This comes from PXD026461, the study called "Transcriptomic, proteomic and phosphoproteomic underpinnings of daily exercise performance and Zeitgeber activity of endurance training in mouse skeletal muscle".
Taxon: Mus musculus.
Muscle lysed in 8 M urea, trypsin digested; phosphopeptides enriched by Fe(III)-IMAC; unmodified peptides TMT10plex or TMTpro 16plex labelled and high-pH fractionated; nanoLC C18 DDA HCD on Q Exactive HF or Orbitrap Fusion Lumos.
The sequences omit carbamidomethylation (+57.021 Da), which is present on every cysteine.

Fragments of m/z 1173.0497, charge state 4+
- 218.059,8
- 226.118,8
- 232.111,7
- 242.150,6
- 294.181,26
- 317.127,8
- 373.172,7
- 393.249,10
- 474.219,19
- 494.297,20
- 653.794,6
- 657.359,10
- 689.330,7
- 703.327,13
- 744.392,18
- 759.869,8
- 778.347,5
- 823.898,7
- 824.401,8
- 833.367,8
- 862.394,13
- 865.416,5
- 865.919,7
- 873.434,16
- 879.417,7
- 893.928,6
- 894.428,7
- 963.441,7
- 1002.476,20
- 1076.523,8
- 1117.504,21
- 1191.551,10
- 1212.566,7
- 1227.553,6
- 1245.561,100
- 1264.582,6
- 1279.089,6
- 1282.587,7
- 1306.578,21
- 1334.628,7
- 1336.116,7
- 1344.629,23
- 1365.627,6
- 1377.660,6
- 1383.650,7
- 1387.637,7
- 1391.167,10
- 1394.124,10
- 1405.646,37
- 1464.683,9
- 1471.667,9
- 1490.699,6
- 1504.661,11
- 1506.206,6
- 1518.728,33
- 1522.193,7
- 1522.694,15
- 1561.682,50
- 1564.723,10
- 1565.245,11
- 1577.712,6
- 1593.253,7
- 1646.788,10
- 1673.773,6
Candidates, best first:
  DKETPSGFTLDDVIQTGVDNPGHPFIM(ox)TVGCVAGDEESYTVFK 98%
Modified residues: oxidation on M27; Precursor error: +2.6 ppm; Source protein: Creatine kinase M-type (Ckm, P07310); Residues: 44-86; Order taken from the database: D1-E3, P5-F8, G17-D19, P21-H23, P24-F25, T28-V29, A33-G34, F42-K43
Ions assigned:
- 218.059,8 [internal GC]
- 226.118,8 [b2-H2O]
- 232.111,7 [?]
- 242.150,6 [internal IQ]
- 294.181,26 [y2]
- 317.127,8 [internal VGC]
- 373.172,7 [b3]
- 393.249,10 [y3]
- 474.219,19 [b4]
- 494.297,20 [y4]
- 653.794,6 [b12++]
- 657.359,10 [y5]
- 689.330,7 [?]
- 703.327,13 [b13++]
- 744.392,18 [y6]
- 759.869,8 [b14++]
- 778.347,5 [?]
- 823.898,7 [b15++]
- 824.401,8 [b15++ 13C]
- 833.367,8 [?]
- 862.394,13 [b8]
- 865.416,5 [b16-H2O++]
- 865.919,7 [b16-H2O++ 13C]
- 873.434,16 [y7]
- 879.417,7 [?]
- 893.928,6 [b17-H2O++]
- 894.428,7 [b17-NH3++]
- 963.441,7 [b9]
- 1002.476,20 [y8]
- 1076.523,8 [b10]
- 1117.504,21 [y9]
- 1191.551,10 [b11]
- 1212.566,7 [b23++]
- 1227.553,6 [y11-H2O]
- 1245.561,100 [y11]
- 1264.582,6 [?]
- 1279.089,6 [y23++]
- 1282.587,7 [?]
- 1306.578,21 [b12]
- 1334.628,7 [b25++]
- 1336.116,7 [y24++]
- 1344.629,23 [y12]
- 1365.627,6 [?]
- 1377.660,6 [a13]
- 1383.650,7 [?]
- 1387.637,7 [b13-H2O]
- 1391.167,10 [b26++]
- 1394.124,10 [?]
- 1405.646,37 [b13]
- 1464.683,9 [b27++]
- 1471.667,9 [y27++]
- 1490.699,6 [?]
- 1504.661,11 [y13]
- 1506.206,6 [b28-H2O++]
- 1518.728,33 [b14]
- 1522.193,7 [y28++]
- 1522.694,15 [y28++ 13C]
- 1561.682,50 [y14]
- 1564.723,10 [?]
- 1565.245,11 [?]
- 1577.712,6 [y29-NH3++]
- 1593.253,7 [b30++]
- 1646.788,10 [b15]
- 1673.773,6 [?]